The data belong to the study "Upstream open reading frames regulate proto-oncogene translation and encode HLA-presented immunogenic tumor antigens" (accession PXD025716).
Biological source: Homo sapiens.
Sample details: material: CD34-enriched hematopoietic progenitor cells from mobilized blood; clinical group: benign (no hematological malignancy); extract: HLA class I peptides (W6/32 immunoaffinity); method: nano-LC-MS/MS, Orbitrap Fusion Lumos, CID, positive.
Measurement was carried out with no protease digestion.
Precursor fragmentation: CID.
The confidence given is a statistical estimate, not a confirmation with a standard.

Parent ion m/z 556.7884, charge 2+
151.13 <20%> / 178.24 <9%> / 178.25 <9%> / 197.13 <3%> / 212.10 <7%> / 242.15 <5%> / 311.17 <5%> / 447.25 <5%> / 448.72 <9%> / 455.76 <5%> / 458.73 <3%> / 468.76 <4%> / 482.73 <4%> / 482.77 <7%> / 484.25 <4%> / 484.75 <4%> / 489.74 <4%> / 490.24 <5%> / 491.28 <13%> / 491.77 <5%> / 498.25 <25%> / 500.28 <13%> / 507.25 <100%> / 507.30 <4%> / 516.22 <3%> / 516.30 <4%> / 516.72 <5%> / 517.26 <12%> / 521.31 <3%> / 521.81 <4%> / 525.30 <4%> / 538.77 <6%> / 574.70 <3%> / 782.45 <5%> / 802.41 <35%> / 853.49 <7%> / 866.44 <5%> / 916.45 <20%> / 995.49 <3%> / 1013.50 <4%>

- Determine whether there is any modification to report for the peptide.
  No, there is none to report.

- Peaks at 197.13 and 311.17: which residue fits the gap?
  Measured gap 114.04 versus residue mass 114.04: a match to asparagine (N).

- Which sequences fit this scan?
  VPNPRTSNEV, probability 99%

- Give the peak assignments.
  y7 (802.41); y8 (916.45); y8^2+ (458.73); y9 (1013.50); y9^2+ (507.25); b2 (197.13); b3 (311.17); b8 (866.44); b9 (995.49); b9^2+ (498.25); b9-NH3^2+ (489.74); PN internal (212.10); b9-NH3^2+ 13C (490.24)

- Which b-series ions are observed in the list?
  b2, b3, b8 and b9.

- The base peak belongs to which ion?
  The ion at m/z 507.25 is y9^2+, corresponding to the last 9 residues (PNPRTSNEV), charge 2+.

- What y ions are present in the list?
  y7, y8 and y9.